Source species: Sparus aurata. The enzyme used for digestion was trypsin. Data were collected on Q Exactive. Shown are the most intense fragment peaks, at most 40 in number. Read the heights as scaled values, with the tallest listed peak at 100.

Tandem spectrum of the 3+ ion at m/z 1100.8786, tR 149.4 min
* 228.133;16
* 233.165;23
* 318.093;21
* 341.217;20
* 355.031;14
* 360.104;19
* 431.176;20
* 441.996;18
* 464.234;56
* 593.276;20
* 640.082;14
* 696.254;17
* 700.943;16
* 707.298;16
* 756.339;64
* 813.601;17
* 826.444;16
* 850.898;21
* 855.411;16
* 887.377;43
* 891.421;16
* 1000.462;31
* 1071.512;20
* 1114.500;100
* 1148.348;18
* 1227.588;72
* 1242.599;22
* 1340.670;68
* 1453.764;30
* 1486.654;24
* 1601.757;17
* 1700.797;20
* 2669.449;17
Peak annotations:
464.234	y4
593.276	y5
756.339	y6
887.377	y7
1000.462	y8
1114.500	y9
1227.588	y10
1340.670	y11
1453.764	y12
1700.797	b15
850.898	b15++
855.411	b8-H2O
228.133	int(LN)
318.093	int(SDD)
341.217	int(ILN)
360.104	int(DED)
431.176	int(LSDD)
First choice: TLSDDVEIQRALDEDFIILNLMYETTDK (0.90)
Error: +0.6 ppm
Share of listed intensity explained: 69%
Cleavages seen: 10 of 27
Observed mass: 3299.614 Da
Order taken from the database: T1-D15, T25-K28